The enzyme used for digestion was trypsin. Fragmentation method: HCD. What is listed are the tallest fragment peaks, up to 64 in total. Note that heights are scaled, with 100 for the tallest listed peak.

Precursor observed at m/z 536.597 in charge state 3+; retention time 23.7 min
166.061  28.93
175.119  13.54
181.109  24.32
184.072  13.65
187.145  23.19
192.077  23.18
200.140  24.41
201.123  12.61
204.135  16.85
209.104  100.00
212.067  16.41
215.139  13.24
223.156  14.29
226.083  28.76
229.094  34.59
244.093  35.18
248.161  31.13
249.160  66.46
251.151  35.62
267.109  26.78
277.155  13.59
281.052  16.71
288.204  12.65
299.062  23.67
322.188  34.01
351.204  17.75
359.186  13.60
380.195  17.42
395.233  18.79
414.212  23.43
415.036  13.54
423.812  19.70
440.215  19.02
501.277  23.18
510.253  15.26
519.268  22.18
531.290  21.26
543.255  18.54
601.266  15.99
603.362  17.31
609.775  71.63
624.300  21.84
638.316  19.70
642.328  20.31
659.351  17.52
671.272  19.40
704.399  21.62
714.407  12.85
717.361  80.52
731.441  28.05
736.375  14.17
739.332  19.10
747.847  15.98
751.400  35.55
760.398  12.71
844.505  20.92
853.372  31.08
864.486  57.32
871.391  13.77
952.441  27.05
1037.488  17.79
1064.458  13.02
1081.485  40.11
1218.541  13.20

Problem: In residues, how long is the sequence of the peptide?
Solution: 13 residues.

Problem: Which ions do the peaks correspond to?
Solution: y2 = 248.161; y3 = 395.233; y4 = 510.253; y5 = 624.300; y6 = 739.332; y7 = 853.372; y8 = 952.441; y9 = 1081.485; y10 = 1218.541; y10²⁺ = 609.775; y12²⁺ = 747.847; b2 = 277.155; y9-NH3 = 1064.458; y10-NH3²⁺ = 601.266; a2 = 249.160; int. IHE = 380.195; int. YIH = 414.212; int. YIHE = 543.255

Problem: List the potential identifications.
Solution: IYIHEVNDNDFTK, secure, 99%
Looks chimeric with: NNVHIASLTQNEIR (3+, m/z 536.96): y1 = 175.119; b2 = 229.094; y2 = 288.204; y4 = 531.290; y5 = 659.351; b7 = 736.375; y6 = 760.398